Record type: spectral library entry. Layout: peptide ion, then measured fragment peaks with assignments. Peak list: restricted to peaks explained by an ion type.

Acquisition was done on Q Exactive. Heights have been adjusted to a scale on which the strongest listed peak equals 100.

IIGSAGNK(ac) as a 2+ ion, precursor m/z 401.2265
143.118 4 immonium K(ac)
199.180 100 a2
227.175 11 b2
343.160 5 y3-NH3
518.255 7 y5
575.277 83 y6
688.360 10 y7
Conf.: very strong